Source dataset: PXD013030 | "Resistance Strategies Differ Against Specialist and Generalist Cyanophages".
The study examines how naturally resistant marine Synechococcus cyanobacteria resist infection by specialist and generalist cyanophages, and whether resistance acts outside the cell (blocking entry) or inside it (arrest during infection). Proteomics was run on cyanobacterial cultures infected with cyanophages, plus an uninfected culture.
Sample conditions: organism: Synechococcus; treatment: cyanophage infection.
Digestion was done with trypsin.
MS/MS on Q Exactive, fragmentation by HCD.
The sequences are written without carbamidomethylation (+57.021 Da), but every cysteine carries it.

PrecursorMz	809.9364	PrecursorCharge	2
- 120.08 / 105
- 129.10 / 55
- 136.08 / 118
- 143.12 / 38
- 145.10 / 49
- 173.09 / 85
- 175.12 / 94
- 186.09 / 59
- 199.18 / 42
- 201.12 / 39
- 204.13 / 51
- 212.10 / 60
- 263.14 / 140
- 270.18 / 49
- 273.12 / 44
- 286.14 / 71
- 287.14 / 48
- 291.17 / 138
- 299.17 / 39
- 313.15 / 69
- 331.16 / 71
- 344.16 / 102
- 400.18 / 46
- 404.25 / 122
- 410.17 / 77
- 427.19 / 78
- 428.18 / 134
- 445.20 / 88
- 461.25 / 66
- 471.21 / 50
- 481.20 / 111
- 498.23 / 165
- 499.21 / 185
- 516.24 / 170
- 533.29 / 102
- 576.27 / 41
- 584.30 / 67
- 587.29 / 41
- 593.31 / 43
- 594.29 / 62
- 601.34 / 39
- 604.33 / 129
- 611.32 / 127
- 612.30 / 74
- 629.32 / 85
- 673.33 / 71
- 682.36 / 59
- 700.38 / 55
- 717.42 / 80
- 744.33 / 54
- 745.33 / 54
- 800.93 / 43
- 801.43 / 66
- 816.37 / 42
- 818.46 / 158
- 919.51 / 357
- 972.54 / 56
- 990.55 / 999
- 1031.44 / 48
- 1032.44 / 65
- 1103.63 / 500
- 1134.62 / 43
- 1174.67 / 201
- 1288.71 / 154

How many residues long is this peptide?
Residues: 17.

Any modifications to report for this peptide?
None.

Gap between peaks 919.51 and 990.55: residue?
It works out to 71.04, which fits alanine (A) (residue mass 71.04).

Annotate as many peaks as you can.
204.13  y2
291.17  y3
404.25  y4
533.29  y5
604.33  y6
717.42  y7
818.46  y8
919.51  y9
990.55  y10
1103.63  y11
1174.67  y12
1288.71  y13
173.09  b2
331.16  b4
445.20  b5
516.24  b6
629.32  b7
129.10  y1-18
700.38  y7-17
972.54  y10-18
212.10  b3-18
313.15  b4-18
427.19  b5-18
428.18  b5-17
498.23  b6-18
499.21  b6-17
611.32  b7-18
612.30  b7-17
145.10  a2
800.93  p-18^2
186.09  int(NA)
201.12  int(LS)
273.12  int(GTN)
287.14  int(TNA)
299.17  int(NAI)
344.16  int(GTNA)
801.43  p-18^2+i

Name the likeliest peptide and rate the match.
ATGTNAIATTLAELSGK
Probability correct: 0.99
Runners-up: none close